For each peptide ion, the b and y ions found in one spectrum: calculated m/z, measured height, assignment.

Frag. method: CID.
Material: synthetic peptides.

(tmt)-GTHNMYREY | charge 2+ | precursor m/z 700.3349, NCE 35
287.192 11 b1
311.124 1 y2
320.174 42 b4^2
381.168 2 y5^2
385.694 26 b5^2
388.239 16 b2
467.225 22 y3
506.719 4 y7^2
525.298 26 b3
545.277 94 b7^2
557.243 2 y8^2
609.798 100 b8^2
630.288 14 y4
639.341 29 b4
761.329 15 y5
770.382 28 b5
875.372 25 y6
933.445 22 b6
1012.431 25 y7
1113.478 8 y8

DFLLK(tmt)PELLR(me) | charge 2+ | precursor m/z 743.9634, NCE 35
263.103 1 b2
376.187 2 b3
415.303 5 y3
499.832 4 y6^2
556.374 5 y7^2
593.358 1 b8^2
612.916 6 y8^2
641.398 15 y5
686.450 100 y9^2
846.529 15 b5
998.656 4 y6
1072.624 5 b7
1111.740 3 y7
1185.708 2 b8
1298.792 5 b9

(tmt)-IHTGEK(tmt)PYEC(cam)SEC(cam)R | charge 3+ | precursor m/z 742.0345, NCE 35
335.150 38 y2
343.254 21 b1
384.216 1 b5^2
464.192 2 y3
480.313 14 b2
502.184 1 y7^2
551.224 8 y4
562.845 36 b6^2
581.361 11 b3
611.371 6 b7^2
638.382 6 b4
692.903 11 b8^2
711.255 46 y5
729.339 36 y9^2
757.424 28 b9^2
767.425 25 b5
793.861 7 y10^2
822.371 33 y11^2
837.440 7 b10^2
840.297 7 y6
872.895 52 y12^2
880.956 7 b11^2
941.425 100 y13^2
945.477 97 b12^2
1003.361 12 y7
1025.492 32 b13^2
1100.414 39 y8
1124.683 5 b6
1457.672 2 y9
1643.735 2 y11

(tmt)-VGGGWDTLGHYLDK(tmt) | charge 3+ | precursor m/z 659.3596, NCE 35
376.276 59 y1
443.282 12 b3
452.758 24 y5^2
481.269 12 y6^2
491.303 41 y2
588.335 29 y8^2
604.387 94 y3
605.314 100 b10^2
645.848 12 y9^2
686.382 53 b5
743.388 18 b12^2
767.450 82 y4
800.901 29 b13^2
801.409 65 b6
824.420 12 y13^2
902.457 24 b7
904.509 12 y5
961.530 18 y6
1015.541 18 b8
1072.562 53 b9
1074.615 6 y7

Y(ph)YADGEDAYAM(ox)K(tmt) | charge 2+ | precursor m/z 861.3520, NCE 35
376.276 39 y1
407.100 9 b2
472.241 3 y6^2
478.137 6 b3
523.311 18 y2
565.273 1 y8^2
593.164 7 b4
594.348 38 y3
622.787 2 y9^2
650.186 3 b5
658.306 29 y10^2
739.837 3 y11^2
757.412 43 y4
779.228 9 b6
828.449 100 y5
894.255 8 b7
943.476 21 y6
965.292 16 b8
1072.518 9 y7
1128.356 24 b9
1129.540 21 y8
1199.393 9 b10
1244.567 19 y9
1315.604 3 y10
1346.428 11 b11

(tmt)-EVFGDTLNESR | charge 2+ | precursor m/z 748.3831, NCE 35
262.151 12 y2
359.213 18 b1
360.188 2 y6^2
458.281 21 b2
505.237 5 y4
605.350 11 b3
618.321 6 y5
662.371 5 b4
719.368 100 y6
777.398 80 b5
834.395 6 y7
878.446 12 b6
891.417 12 y8
991.530 9 b7
1038.485 26 y9
1105.573 7 b8
1137.553 20 y10
1234.615 29 b9
1321.647 14 b10

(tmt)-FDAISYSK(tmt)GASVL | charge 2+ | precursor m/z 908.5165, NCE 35
377.239 7 b1
492.266 64 b2
563.303 31 b3
676.387 34 b4
685.890 25 b8^2
714.400 23 b9^2
749.919 54 b10^2
763.419 14 b5
793.435 100 b11^2
803.519 10 y6
842.969 66 b12^2
890.551 22 y7
926.482 7 b6
1013.514 7 b7
1053.614 13 y8
1140.646 51 y9
1253.730 15 y10
1324.767 49 y11
1370.772 2 b8
1439.794 12 y12
1498.831 1 b10

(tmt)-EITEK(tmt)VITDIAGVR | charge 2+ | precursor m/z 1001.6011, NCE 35
331.209 6 y3
359.213 14 b1
402.246 5 y4
472.297 10 b2
515.330 94 y5
573.345 6 b3
630.357 9 y6
636.402 8 b7^2
650.911 20 y10^2
686.926 4 b8^2
702.387 11 b4
715.432 5 y11^2
731.405 13 y7
744.440 53 b9^2
765.956 8 y12^2
800.982 14 b10^2
822.498 48 y13^2
836.500 21 b11^2
844.489 21 y8
865.011 31 b12^2
914.545 27 b13^2
943.557 18 y9
1059.645 20 b5
1158.714 21 b6
1271.797 16 b7
1300.815 17 y10
1372.845 7 b8
1429.858 7 y11
1487.872 100 b9
1530.905 17 y12
1600.956 5 b10
1643.989 8 y13
1671.993 4 b11
1729.015 4 b12
1828.083 11 b13

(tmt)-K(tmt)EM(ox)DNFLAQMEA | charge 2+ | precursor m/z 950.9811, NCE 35
478.197 2 y4
587.428 4 b1
620.326 13 b6^2
662.318 6 y6
676.868 30 b7^2
712.386 32 b8^2
716.471 4 b2
776.416 60 b9^2
809.386 15 y7
841.936 43 b10^2
906.457 100 b11^2
923.429 6 y8
978.533 17 b4
1092.576 2 b5
1239.644 4 b6
1352.728 11 b7
1423.766 11 b8

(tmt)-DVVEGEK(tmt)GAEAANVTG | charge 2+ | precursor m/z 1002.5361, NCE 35
345.197 9 b1
444.266 6 b2
543.334 6 b3
636.864 4 b8^2
638.341 1 y11^2
672.377 22 b4
729.398 4 b5
732.352 1 y8
736.904 29 b10^2
772.422 28 b11^2
807.941 34 b12^2
830.441 7 y15^2
858.441 13 b6
864.962 90 b13^2
914.496 100 b14^2
965.020 11 b15^2
1146.632 3 y10
1215.698 6 b7
1272.720 1 b8
1332.696 6 y12
1343.757 4 b9
1461.738 3 y13
1472.800 2 b10
1543.837 1 b11
1614.874 1 b12
1659.875 3 y15

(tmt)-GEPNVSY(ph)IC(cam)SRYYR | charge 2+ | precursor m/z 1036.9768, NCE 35
338.182 3 y2
416.234 100 b2
501.246 19 y3
513.287 1 b3
627.330 21 b4
657.347 3 y4
674.281 2 y9^2
723.815 3 y10^2
726.398 40 b5
744.379 12 y5
780.837 69 y11^2
786.858 4 b11^2
813.430 18 b6
829.363 45 y12^2
868.389 6 b12^2
893.885 2 y13^2
904.409 19 y6
949.921 35 b13^2
1017.493 10 y7
1056.460 6 b7
1169.544 13 b8
1260.523 11 y8
1329.575 7 b9
1347.555 28 y9
1446.624 10 y10
1560.667 29 y11
1572.708 7 b11
1657.719 75 y12
1735.771 3 b12
1786.762 1 y13
1898.835 13 b13